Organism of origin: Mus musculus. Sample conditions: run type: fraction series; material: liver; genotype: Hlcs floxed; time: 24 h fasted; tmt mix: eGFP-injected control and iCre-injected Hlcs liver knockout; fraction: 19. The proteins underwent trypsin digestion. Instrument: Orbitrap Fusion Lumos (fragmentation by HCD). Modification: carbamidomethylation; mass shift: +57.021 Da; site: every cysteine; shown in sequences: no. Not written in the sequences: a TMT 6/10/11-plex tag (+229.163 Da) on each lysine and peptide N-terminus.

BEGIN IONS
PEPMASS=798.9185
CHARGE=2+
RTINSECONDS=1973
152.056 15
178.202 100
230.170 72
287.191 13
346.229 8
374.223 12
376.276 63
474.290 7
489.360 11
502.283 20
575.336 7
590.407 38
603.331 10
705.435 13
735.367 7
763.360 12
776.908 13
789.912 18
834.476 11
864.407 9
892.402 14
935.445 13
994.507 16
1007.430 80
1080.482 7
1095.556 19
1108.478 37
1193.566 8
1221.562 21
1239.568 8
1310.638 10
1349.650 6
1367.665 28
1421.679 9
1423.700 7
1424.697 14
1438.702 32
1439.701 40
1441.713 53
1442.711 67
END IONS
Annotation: b7 at 1007.430, cleaved tag at 230.170, y1 at 376.276, y3 at 590.407, b8 at 1108.478, b9 at 1221.562, b3 at 502.283, y7 at 1095.556, parent-H2O^2 at 789.912, y6 at 994.507, b6 at 892.402, b1 at 287.191, y4 at 705.435, b5 at 763.360, b2 at 374.223, y2 at 489.360, y5 at 834.476, b4 at 603.331, y9 at 1310.638, a6 at 864.407, a2 at 346.229, a9 at 1193.566, a3 at 474.290, a5 at 735.367, a4 at 575.336, a8 at 1080.482
Ranking:
#1 GSQTCEDTLK, probability 99%
PTMs: only the fixed ones
Chemical formula: C60[13C]8H115N15[15N]2O24S
Monoisotopic mass: 1595.8231 Da
Backbone bonds with an ion: 9 of 9
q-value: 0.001
Organism: Mus musculus
Specificity: one end was not made by the enzyme
Residues whose order the peaks leave open: none